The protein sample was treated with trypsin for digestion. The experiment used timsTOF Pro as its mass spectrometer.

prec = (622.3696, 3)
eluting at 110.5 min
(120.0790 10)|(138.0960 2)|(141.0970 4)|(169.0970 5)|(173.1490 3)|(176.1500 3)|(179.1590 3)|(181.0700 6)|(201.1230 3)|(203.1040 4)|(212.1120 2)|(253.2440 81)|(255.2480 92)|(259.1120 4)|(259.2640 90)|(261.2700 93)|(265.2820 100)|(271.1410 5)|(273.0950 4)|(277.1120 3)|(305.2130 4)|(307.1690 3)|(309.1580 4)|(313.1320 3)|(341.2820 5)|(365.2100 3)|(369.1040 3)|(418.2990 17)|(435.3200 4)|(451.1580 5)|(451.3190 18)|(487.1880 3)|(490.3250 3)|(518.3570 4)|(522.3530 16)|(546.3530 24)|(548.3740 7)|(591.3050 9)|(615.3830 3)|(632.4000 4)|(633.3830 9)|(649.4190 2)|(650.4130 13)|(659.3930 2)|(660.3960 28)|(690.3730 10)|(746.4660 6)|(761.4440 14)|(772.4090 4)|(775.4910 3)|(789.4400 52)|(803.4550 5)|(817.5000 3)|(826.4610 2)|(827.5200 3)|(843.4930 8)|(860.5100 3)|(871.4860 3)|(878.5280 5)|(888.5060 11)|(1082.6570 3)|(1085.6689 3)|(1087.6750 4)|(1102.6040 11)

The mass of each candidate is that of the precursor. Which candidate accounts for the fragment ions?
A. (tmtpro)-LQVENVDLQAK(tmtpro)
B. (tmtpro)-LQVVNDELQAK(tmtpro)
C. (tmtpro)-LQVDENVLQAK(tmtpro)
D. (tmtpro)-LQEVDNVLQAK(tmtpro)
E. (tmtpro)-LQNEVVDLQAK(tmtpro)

Chosen: E ((tmtpro)-LQNEVVDLQAK(tmtpro)). Match counts for b and y ions: 8 for A, 6 for B, 6 for C, 6 for D and 10 for E.

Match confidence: confident
Peak assignments: 451.3190 is y1, 522.3530 is y2, 650.4130 is y3, 878.5280 is y5, 418.2990 is b1, 546.3530 is b2, 660.3960 is b3, 789.4400 is b4, 888.5060 is b5, 1102.6040 is b7, 633.3830 is y3-NH3, 746.4660 is y4-NH3, 860.5100 is y5-H2O, 772.4090 is b4-NH3, 871.4860 is b5-NH3, 518.3570 is a2, 632.4000 is a3, 761.4440 is a4, 305.2130 is whole tag
Another precursor seems to contribute: (tmtpro)-DGNVIFPAPTPK(tmtpro) (3+), giving 548.3740 is y2, 591.3050 is b3, 649.4190 is y3, 690.3730 is b4, 803.4550 is b5